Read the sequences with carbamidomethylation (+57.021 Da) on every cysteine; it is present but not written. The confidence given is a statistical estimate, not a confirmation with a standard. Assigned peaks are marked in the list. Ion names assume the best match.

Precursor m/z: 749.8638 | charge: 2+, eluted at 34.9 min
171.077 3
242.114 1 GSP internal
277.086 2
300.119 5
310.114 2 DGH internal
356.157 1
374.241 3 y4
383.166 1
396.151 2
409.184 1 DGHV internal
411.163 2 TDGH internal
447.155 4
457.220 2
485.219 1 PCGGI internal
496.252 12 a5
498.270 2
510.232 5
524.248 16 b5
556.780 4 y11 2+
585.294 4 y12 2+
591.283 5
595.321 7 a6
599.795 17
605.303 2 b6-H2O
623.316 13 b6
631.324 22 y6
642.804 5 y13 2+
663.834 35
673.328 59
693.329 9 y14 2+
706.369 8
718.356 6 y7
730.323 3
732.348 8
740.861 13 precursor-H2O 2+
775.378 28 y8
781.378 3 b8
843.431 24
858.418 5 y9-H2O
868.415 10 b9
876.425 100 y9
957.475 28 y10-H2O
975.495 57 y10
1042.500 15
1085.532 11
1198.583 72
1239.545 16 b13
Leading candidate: ITDGHVTGSPCGGIK, probability 90%
Modifications: only the fixed ones; Formula: C62H103N19O22S; Calculated mass: 1497.7246 Da; Precursor error: -7.7 ppm; Share of listed intensity explained: 57%; Protein: Collagen alpha-2(VI) chain (COL6A2, P12110); Species: Homo sapiens; Cleavage: one end was not made by the enzyme; Order not fixed by the main ion series: P10-C11, I14-K15

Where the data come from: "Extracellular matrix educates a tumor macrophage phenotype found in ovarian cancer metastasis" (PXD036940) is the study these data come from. In terms of species, the sample is from Homo sapiens. The study asks whether the tumor extracellular matrix directly educates tumor-associated macrophage phenotypes in ovarian cancer omental metastasis. Patient metastatic tissues were decellularized, and their ECM composition was profiled by ECM-focused proteomics; these profiles were grouped into ECM composition groups and related to disease score and immune cell counts. Monocytes were then cultured on the decellularized tissues. Sample details: clinical group: ovarian cancer metastasis; extract: ECM enrichment, urea solubilization, trypsin digest. The digesting enzyme was trypsin. The measurements were made on Q Exactive.